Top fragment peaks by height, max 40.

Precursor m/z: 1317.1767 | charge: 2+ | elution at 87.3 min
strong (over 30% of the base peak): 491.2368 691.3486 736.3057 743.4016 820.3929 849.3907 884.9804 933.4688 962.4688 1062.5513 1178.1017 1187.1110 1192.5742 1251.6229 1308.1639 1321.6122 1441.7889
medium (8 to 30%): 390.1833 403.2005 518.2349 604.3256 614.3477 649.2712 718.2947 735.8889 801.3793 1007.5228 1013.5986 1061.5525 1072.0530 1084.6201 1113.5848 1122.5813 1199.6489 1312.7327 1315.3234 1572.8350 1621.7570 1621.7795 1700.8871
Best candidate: VLDELTLTKADLEMQIESLTEEL
Probability: 99%
Chemical formula: C114H193N25O43S
Precursor error: -0.6 ppm
Bonds covered: 14 of 22
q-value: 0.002
From protein: Keratin, type I cytoskeletal 10 (KRT10, P13645)
Precursor neutral mass: 2632.339 Da
Stretches of unproven order: V1-K9
Explained peaks: 1251.6229 -> b22^2 | 1178.1017 -> b21-H2O^2 | 933.4688 -> y8 | 1308.1639 -> prec-H2O^2 | 491.2368 -> y4 | 820.3929 -> y7 | 691.3486 -> y6 | 1321.6122 -> y11 | 1187.1110 -> b21^2 | 1441.7889 -> b13 | 1192.5742 -> y10 | 1122.5813 -> b20^2 | 1113.5848 -> b20-H2O^2 | 1700.8871 -> b15 | 1013.5986 -> b9 | 604.3256 -> y5 | 1312.7327 -> b12 | 1072.0530 -> b19^2 | 1061.5525 -> y9 | 1199.6489 -> b11 | 1572.8350 -> b14 | 1084.6201 -> b10 | 390.1833 -> y3

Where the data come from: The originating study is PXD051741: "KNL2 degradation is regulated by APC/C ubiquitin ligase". Taxonomy: Arabidopsis thaliana. The peptides result from digestion with trypsin. For these measurements the instrument was maXis.